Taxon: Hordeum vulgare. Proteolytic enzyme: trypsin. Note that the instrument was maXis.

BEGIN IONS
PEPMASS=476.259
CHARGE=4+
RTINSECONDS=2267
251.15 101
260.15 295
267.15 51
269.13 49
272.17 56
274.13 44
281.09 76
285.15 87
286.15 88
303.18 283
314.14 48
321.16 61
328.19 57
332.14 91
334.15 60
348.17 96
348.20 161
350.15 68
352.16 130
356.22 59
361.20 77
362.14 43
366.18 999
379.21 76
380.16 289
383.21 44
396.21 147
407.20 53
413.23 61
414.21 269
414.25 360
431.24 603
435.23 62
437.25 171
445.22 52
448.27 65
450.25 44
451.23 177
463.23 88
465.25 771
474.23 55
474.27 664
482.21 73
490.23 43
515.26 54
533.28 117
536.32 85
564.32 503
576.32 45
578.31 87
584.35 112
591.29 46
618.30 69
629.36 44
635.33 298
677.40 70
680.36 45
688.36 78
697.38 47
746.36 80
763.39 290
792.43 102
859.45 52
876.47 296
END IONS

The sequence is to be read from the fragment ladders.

Precursor record: m/z 476.259 | charge 4+ | neutral mass 1901.007 Da.

y series, C-terminal residue first, counted from water plus a proton (19.018):
y2 303.18: +284.16 = a gap consistent with Q + R
y3 431.24: +128.06 = Q
y4 578.31: +147.07 = F
y5 635.33: +57.02 = G
y6 763.39: +128.06 = Q
y7 876.47: +113.08 = L/I
Intact peptide (MH+) less the final y ion: 1025.54 = residues not identified by this step

b ions in order from the N-terminus, measured from a proton (1.007):
b2 251.15: +250.14 = a gap consistent with H + L/I
b3 366.18: +115.03 = D
b4 465.25: +99.07 = V
b5 564.32: +99.07 = V
b6 677.40: +113.08 = L/I
b7 792.43: +115.03 = D

Given the precursor mass, the b ion at 792.43 and the y ion at 876.47 break bonds that are 234.12 apart: a gap consistent with H + P

Putting the steps together: <250.14>DVVLD<234.12>LQGFQ<284.16>. This is not a full sequence. Mass does not tell L from I, so L stands for either.

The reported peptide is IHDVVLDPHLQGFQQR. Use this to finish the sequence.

- IH: calculated 250.143, observed 250.14
- PH: calculated 234.112, observed 234.12
- QR: calculated 284.160, observed 284.16
Peptide mass: 1900.991 Da (calculated).

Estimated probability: 0.99
Peaks accounted for:
b2 251.15
y2-NH3 286.15
y2 303.18
b3-H2O 348.17
int. PHL 348.20
int. DPH 350.15
int. HDV 352.16
b3 366.18
y3-H2O 413.23
y3-NH3 414.21
y3 431.24
a4 437.25
int. HDVV 451.23
int. LDPH 463.23
b4 465.25
int. PHLQG 533.28
a5 536.32
b5 564.32
y4 578.31
y5-NH3 618.30
y5 635.33
b6 677.40
int. PHLQGF 680.36
y6-NH3 746.36
y6 763.39
b7 792.43
y7-NH3 859.45
y7 876.47